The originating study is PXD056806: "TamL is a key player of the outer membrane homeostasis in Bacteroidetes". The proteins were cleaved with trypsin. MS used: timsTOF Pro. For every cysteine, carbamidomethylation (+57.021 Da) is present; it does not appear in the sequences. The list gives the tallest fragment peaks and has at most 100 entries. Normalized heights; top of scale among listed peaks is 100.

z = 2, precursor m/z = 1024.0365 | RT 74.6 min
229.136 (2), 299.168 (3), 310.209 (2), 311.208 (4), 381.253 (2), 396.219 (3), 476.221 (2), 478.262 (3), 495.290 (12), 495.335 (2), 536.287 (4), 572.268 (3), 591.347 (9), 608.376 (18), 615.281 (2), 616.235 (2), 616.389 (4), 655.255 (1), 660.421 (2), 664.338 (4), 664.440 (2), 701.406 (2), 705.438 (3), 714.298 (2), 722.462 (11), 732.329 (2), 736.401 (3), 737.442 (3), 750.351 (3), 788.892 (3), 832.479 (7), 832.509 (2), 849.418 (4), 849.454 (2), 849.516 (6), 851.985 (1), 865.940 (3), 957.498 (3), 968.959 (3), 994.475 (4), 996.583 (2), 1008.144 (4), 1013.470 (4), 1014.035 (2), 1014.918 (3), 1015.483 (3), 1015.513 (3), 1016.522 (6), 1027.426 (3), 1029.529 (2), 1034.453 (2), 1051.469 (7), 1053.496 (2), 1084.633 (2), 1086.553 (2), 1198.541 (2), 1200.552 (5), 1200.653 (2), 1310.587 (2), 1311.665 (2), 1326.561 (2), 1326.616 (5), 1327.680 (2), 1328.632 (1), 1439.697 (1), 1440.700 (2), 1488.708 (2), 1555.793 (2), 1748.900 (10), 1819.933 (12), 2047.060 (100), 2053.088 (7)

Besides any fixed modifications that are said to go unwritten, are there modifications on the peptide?
Yes, specifically deamidation on N11.

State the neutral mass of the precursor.
It comes to 2046.058 Da, via (m/z − 1.00728) × 2.

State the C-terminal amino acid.
Lysine, i.e. K.

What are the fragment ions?
y5 536.287, y6 664.338, y9 849.418, y11 1051.469, y12 1198.541, y13 1326.616, y14 1439.697, y17 1748.900, y18 1819.933, b3 299.168, b4 396.219, b5 495.290, b6 608.376, b8 849.516, b9 996.583, y11-NH3 1034.453, y17-H2O++ 865.940, b5-NH3 478.262, b6-NH3 591.347, b8-NH3 832.479, p-NH3++ 1015.513, p 2047.060, int. PVI 310.209, y14 iso1 1440.700

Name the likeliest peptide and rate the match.
* LNAPVIIQFSN(+0.98)GGAQFNAGK - 0.95

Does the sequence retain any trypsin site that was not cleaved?
None.

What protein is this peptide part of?
Fructose-bisphosphate aldolase (BKM63_08310, A0A1J7CMQ0), residues 50 to 69 (not unique: other genes encoding it, 1).

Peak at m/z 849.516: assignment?
m/z 849.516 corresponds to b8, i.e. the first 8 residues (LNAPVIIQ), charge 1+.

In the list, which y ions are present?
y5, y6, y9, y11, y12, y13, y14, y17 and y18.